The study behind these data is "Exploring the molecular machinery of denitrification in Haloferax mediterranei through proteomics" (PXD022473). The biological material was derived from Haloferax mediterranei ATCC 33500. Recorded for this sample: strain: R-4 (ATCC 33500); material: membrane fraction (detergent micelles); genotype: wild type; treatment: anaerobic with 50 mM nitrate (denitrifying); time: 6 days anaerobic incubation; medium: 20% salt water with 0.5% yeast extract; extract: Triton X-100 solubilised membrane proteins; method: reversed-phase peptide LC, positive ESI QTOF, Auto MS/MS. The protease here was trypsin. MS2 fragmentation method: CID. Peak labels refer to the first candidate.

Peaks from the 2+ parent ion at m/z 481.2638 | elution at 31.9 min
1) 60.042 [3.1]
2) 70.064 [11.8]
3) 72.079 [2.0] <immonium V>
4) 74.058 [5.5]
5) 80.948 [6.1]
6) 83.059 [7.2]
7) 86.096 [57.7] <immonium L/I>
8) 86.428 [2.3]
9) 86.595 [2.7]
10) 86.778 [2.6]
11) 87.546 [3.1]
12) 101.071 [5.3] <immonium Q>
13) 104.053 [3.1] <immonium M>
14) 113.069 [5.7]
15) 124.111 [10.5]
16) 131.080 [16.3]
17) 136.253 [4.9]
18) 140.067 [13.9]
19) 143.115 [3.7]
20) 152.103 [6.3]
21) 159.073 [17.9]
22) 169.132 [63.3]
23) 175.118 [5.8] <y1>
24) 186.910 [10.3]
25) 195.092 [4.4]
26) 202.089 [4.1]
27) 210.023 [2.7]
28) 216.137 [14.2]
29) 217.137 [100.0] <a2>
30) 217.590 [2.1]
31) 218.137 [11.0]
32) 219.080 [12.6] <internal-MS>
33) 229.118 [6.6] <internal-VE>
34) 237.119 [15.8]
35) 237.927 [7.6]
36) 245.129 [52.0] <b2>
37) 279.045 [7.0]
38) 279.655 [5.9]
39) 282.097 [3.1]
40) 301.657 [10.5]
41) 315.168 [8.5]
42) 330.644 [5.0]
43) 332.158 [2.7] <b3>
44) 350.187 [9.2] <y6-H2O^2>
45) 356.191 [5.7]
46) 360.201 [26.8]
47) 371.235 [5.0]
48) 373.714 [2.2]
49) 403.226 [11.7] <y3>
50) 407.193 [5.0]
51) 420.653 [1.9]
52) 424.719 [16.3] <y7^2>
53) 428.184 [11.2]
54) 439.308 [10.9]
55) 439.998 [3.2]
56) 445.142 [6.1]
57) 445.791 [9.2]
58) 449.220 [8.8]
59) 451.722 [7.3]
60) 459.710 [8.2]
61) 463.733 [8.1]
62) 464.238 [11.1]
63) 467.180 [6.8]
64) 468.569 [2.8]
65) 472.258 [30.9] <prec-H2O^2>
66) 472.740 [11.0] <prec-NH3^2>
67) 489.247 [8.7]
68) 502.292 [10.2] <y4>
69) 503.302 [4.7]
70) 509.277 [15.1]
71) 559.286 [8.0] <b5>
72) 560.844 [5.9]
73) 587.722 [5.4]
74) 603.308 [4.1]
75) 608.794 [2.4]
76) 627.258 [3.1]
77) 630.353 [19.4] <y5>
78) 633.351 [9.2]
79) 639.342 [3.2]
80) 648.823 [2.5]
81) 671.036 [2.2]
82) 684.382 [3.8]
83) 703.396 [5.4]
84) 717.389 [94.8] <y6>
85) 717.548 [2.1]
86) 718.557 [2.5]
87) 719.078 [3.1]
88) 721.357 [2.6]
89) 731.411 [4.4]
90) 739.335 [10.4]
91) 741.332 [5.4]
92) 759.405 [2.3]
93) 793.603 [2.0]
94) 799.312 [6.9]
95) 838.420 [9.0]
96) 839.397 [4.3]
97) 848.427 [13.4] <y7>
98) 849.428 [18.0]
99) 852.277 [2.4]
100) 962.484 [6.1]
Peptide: IMSQVEVR
Assignment confidence: high
Calculated mass: 960.5063 Da
Error: +7.1 ppm
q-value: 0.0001
Precursor neutral mass: 960.513 Da